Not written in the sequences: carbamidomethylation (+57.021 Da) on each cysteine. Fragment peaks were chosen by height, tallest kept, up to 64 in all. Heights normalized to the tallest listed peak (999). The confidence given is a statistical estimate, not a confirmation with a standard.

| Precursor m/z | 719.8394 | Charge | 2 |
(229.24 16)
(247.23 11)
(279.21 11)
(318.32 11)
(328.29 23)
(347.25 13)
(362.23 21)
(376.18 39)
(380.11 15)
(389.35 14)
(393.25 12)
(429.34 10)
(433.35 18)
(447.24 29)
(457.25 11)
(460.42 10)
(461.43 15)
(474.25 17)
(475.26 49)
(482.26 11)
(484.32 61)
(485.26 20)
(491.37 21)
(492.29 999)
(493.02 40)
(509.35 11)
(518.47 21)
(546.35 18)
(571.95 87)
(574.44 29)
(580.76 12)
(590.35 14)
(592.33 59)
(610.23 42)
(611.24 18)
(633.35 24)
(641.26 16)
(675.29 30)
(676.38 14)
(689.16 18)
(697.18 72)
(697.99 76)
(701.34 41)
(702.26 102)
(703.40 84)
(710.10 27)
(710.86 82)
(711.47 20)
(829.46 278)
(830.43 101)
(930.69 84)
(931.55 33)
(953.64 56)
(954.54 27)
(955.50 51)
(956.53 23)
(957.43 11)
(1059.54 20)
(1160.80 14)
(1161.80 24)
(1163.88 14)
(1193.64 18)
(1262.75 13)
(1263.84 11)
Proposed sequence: YDTETPVDETLR, probability 99%
Modifications: none
Calculated monoisotopic mass: 1437.6624 Da
Error: +1.3 ppm
Intensity explained: 28%
Bonds covered: 5 of 11
Source protein: Voltage-dependent potassium channel beta subunit (HNR31_002910, A0A7W0BZZ3)
Protein positions: 123-134
Protein's organism: Thermaerobacillus caldiproteolyticus
Observed mass: 1437.664 Da
Order not shown by the fragments: Y1-T3, P6-V7, E9-R12
Explained peaks: y7 at 829.46, y7 13C at 830.43, y10-H2O++ at 571.95, y8 at 930.69, prec-H2O++ at 710.86, b5-H2O at 592.33, b5 at 610.23, y8 13C at 931.55, y5 at 633.35, b4-H2O at 491.37, y4 at 518.47, b3-H2O at 362.23, y9 at 1059.54, b5 13C at 611.24

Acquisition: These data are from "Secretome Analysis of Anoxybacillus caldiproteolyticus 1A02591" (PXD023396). The sample was sourced from Thermaerobacillus caldiproteolyticus. Sample conditions: strain: 1A02591; material: culture supernatant (secretome); medium: casein medium (0.3% casein, 0.2% yeast extract, artificial seawater, pH 7.5); time: 12 h growth at 55°C; extract: TCA/acetone precipitated proteins, trypsin digest; genome: JAEILW000000000. Proteolytic enzyme: trypsin. Setup: LTQ Orbitrap Elite, CID. Expect fragment mass errors of up to 0.5 m/z.